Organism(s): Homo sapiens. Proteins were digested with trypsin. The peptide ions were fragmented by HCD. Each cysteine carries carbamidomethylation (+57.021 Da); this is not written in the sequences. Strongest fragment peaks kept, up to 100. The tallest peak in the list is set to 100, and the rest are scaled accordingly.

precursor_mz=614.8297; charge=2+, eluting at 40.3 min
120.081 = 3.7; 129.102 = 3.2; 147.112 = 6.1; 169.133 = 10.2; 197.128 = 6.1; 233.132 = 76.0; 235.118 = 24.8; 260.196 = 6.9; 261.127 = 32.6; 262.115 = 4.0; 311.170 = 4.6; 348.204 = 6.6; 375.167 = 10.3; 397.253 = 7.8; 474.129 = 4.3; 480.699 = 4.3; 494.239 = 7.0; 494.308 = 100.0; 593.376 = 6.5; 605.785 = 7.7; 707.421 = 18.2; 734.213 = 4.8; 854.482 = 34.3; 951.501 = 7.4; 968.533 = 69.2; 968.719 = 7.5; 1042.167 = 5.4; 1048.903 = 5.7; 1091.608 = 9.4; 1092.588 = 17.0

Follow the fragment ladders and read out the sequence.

The precursor at m/z 614.8297 with charge 2+ has a neutral mass of 1227.645 Da.

y ladder, read from the C-terminal end, beginning with water plus a proton (19.018):
y1 147.112: +128.094 = K
y2 260.196: +113.084 = L/I
y3 397.253: +137.057 = H
y4 494.308: +97.055 = P
y5 593.376: +99.068 = V
y6 707.421: +114.045 = N
y7 854.482: +147.061 = F
y8 968.533: +114.051 = N
Last y -> MH+ (whole peptide): 260.12 = possibly L/I + M(+15.99), or P + Y

b-ion ladder, read starting at the N-terminus, from a single proton (1.007):
b2 261.127: +260.120 = possibly L/I + M(+15.99), or P + Y
b3 375.167: +114.040 = N

Combined: [260.120 Da]NFNVPHLK. These steps give only the mass of each gap. Any L could be I.

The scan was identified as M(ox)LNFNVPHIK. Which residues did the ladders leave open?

260.120 = M(ox)L (calculated 260.119)
Peptide mass: 1227.643 Da (calculated).

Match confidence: 0.99
Peaks accounted for:
* 120.081 = immonium F
* 129.102 = y(1)-H2O
* 147.112 = y(1)
* 197.128 = b(2)-CH4SO
* 233.132 = a(2)
* 235.118 = internal PH
* 260.196 = y(2)
* 261.127 = b(2)
* 311.170 = b(3)-CH4SO
* 348.204 = internal PHI
* 375.167 = b(3)
* 397.253 = y(3)
* 494.308 = y(4)
* 593.376 = y(5)
* 707.421 = y(6)
* 854.482 = y(7)
* 951.501 = y(8)-NH3
* 968.533 = y(8)